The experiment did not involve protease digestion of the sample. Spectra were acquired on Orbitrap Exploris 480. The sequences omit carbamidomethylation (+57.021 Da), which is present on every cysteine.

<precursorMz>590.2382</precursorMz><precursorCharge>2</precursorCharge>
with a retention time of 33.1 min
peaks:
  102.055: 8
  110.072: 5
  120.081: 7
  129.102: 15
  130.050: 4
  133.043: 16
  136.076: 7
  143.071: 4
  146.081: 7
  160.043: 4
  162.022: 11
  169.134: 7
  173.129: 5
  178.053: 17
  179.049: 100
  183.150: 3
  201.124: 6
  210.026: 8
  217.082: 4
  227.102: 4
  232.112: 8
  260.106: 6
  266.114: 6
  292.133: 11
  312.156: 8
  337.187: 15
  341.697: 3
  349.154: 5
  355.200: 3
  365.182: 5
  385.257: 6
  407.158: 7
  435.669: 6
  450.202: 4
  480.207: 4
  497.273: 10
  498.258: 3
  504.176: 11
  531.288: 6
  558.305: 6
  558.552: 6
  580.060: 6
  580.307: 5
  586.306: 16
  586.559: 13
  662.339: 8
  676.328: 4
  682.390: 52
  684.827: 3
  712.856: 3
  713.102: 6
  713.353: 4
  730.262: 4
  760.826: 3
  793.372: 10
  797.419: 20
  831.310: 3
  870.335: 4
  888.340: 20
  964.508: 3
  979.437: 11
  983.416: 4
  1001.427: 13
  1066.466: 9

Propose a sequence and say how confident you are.
CVEDPETGLC (secure)

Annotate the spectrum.
- y1, 179.049
- y2, 292.133
- y3, 349.154
- y4, 450.202
- b2, 260.106
- b4, 504.176
- b8, 888.340
- b9, 1001.427
- b8-H2O, 870.335
- b9-H2O, 983.416
- a1, 133.043
- a2, 232.112
- int PETGL, 498.258
- imm. E, 102.055

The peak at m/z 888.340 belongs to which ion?
The m/z 888.340 peak is b8, meaning the first 8 residues (CVEDPETG), charge 1+.

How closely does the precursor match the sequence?
Taking 590.2365 as the calculated m/z, the error equals +2.9 ppm.

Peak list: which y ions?
y1, y2, y3 and y4.

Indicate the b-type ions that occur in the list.
b2, b4, b8 and b9.